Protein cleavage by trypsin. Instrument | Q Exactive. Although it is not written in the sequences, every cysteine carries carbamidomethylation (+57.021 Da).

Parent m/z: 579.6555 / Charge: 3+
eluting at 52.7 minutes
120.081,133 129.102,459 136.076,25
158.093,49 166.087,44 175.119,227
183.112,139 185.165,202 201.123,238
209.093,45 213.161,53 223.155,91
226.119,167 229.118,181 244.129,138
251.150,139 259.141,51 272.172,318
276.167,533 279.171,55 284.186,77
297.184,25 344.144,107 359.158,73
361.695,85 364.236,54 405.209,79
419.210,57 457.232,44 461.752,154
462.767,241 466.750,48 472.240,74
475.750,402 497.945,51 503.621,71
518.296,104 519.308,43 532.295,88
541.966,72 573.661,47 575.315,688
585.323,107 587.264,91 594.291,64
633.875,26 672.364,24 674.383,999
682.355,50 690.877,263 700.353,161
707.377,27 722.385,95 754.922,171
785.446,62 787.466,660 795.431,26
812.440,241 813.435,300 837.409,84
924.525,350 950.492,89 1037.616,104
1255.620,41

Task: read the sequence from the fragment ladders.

At charge 3+, a precursor m/z of 579.6555 gives a neutral mass of 1735.945 Da.

The y-ion series, read from the C-terminus, with a start of 19.018 (water plus a proton):
y1 175.119: +156.101 = R
y2 276.167: +101.048 = T
y3 405.209: +129.042 = E
y4 518.296: +113.087 = L/I
y5 575.315: +57.019 = G
y6 674.383: +99.068 = V
y7 787.466: +113.083 = L/I
y8 924.525: +137.059 = H
y9 1037.616: +113.091 = L/I
Interval from the last y ion to the full peptide (MH+): 699.34 = unidentified residues

From the N-terminus, the b series, with one proton (1.007) as its origin:
b2 229.118: +228.111 = maybe D + L/I, or E + V, or M + P; order not shown
b4 472.240: +243.122 = maybe D + K, or R + S; order not shown
b5 587.264: +115.024 = D
b6 700.353: +113.089 = L/I
b7 813.435: +113.082 = L/I
b8 950.492: +137.057 = H

The steps fix [228.111 Da][243.122 Da]DLLHLVGLETR, where a mass stands for residues that they leave open. L stands for leucine or isoleucine, which have the same mass.

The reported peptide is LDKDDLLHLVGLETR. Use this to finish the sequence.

228.111: LD, 228.111 by calculation
243.122: KD, 243.122 by calculation
Total: 1735.947 Da calculated, 1735.945 Da from the precursor.

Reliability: 99%
What each peak is:
y1+: 175.119
y2+: 276.167
y3+: 405.209
y4+: 518.296
y5+: 575.315
y6+: 674.383
y7+: 787.466
y8+: 924.525
y8++: 462.767
y9+: 1037.616
y9++: 519.308
y12++: 690.877
y13++: 754.922
y13+++: 503.621
y14++: 812.440
b2+: 229.118
b4+: 472.240
b5+: 587.264
b6+: 700.353
b7+: 813.435
b8+: 950.492
b8++: 475.750
b9++: 532.295
y1-NH3+: 158.093
y2-NH3+: 259.141
b7-H2O+: 795.431
b8-H2O++: 466.750
a2+: 201.123
LV-CO internal: 185.165
LV internal: 213.161
LH-CO internal: 223.155
DK internal: 244.129
LH internal: 251.150
DDL internal: 344.144
DKD internal: 359.158
LLH internal: 364.236
DDLL internal: 457.232